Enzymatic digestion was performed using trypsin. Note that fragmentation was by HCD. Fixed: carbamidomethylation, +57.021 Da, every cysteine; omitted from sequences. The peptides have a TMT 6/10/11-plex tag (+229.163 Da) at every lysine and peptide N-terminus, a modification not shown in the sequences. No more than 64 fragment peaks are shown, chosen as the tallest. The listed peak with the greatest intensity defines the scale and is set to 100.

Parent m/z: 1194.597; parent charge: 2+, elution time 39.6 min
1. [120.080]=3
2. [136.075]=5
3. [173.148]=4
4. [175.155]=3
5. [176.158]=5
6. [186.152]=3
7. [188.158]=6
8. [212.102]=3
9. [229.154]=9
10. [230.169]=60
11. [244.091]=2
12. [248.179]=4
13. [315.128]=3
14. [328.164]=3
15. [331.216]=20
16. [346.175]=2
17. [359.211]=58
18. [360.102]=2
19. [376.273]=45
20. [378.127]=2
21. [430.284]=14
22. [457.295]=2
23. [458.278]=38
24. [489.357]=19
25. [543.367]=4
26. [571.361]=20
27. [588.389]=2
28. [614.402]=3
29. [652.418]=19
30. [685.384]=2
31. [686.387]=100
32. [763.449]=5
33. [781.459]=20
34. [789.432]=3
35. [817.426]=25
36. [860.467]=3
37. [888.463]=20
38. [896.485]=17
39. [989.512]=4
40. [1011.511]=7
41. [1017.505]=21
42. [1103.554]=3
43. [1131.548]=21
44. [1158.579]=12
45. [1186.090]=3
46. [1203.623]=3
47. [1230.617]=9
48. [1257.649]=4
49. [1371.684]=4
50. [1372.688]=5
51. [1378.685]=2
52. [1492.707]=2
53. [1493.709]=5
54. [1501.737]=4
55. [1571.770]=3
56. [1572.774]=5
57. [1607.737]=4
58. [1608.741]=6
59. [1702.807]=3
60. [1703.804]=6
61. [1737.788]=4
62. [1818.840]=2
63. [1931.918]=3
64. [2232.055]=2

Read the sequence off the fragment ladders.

Taking the precursor at m/z 1194.597 with its charge of 2+, we get a neutral mass of 2387.179 Da.

y ions: C-terminus first, starting mass water plus a proton (19.018):
y1 376.273: +357.255 = K(+229.16)
y2 489.357: +113.084 = L/I
y3 652.418: +163.061 = Y
y4 781.459: +129.041 = E
y5 896.485: +115.026 = D
y6 1011.511: +115.026 = D
y7 1158.579: +147.068 = F
y8 1257.649: +99.070 = V
y9 1371.684: +114.035 = N
y11 1571.770: +200.086 = a gap, perhaps A + E
y12 1702.807: +131.037 = M
Gap between the last y ion and the whole peptide (MH+): 685.38 = an unresolved gap

b ions: N-terminus first, starting mass one proton (1.007):
b1 359.211: +358.204 = E with the terminal +229.16
b2 458.278: +99.067 = V
b3 571.361: +113.083 = L/I
b4 686.387: +115.026 = D
b5 817.426: +131.039 = M
b6 888.463: +71.037 = A
b7 1017.505: +129.042 = E
b8 1131.548: +114.043 = N
b9 1230.617: +99.069 = V
b11 1492.707: +262.090 = a gap, perhaps D + F, or M + M
b12 1607.737: +115.030 = D

EVLDMAENVFDDEYLK, calculated mass 2387.197 Da, is the peptide that was matched. Caveat: nothing in these steps tells L from I.

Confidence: 0.99
Fragment annotation:
686.387 → b4
230.169 → whole tag
359.211 → b1
376.273 → y1
458.278 → b2
817.426 → b5
1017.505 → b7
1131.548 → b8
571.361 → b3
781.459 → y4
888.463 → b6
331.216 → a1
489.357 → y2
652.418 → y3
896.485 → y5
430.284 → a2
1158.579 → y7
1230.617 → b9
1011.511 → y6
1608.741 → b12 M+1
763.449 → y4-18
1372.688 → y9 M+1
1572.774 → y11 M+1
136.075 → imm Y
543.367 → a3
1371.684 → y9
1257.649 → y8
1607.737 → b12
989.512 → a7
120.080 → imm F
1186.090 → precursor-17^2
860.467 → a6
1103.554 → a8
315.128 → internal-AEN
789.432 → a5
1702.807 → y12
1571.770 → y11
378.127 → internal-FDD
244.091 → internal-EN
360.102 → internal-DDE
1492.707 → b11